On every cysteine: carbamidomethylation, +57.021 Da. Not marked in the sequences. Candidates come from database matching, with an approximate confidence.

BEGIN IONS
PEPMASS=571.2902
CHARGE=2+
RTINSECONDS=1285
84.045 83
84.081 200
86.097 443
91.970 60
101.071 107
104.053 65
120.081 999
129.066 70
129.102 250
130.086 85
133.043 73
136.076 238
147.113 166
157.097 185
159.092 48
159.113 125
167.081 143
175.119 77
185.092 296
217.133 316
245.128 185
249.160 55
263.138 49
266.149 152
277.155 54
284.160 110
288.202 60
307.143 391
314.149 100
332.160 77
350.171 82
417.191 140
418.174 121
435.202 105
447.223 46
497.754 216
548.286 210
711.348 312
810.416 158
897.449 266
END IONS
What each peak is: 147.11 is y1+ +K; 307.14 is y2+ +C; 435.20 is y3+ +Q; 548.29 is y4+ +L; 711.35 is y5+ +Y; 810.42 is y6+ +V; 897.45 is y7+ +S; 497.75 is y8++ +P; 245.13 is b2+ +FP; 332.16 is b3+ +S; 129.10 is y1-H2O+; 130.09 is y1-NH3+; 417.19 is y3-H2O+; 418.17 is y3-NH3+; 314.15 is b3-H2O+; 217.13 is a2+; 157.10 is internal PS-CO; 167.08 is internal PS-H2O; 185.09 is internal PS; 249.16 is internal YL-CO; 263.14 is internal VY; 266.15 is internal PSV-H2O; 277.16 is internal YL; 284.16 is internal PSV; 350.17 is internal SVY; 447.22 is internal PSVY; 84.05 is immonium Q-NH3; 84.08 is immonium K-NH3; 86.10 is immonium L/I; 101.07 is immonium Q; 120.08 is immonium F; 133.04 is immonium C(cam); 136.08 is immonium Y
Candidates, best first:
1) FPSVYLQCK: 99%
Modified residues: only the fixed ones
Monoisotopic mass: 1140.5638 Da
Error: +1.8 ppm
Explained intensity: 93%
Bonds covered: 8 of 8
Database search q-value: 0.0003
Precursor neutral mass: 1140.566 Da
Order not shown by the fragments: none

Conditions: Proteolysis: trypsin. Instrument and fragmentation method: Q Exactive, HCD.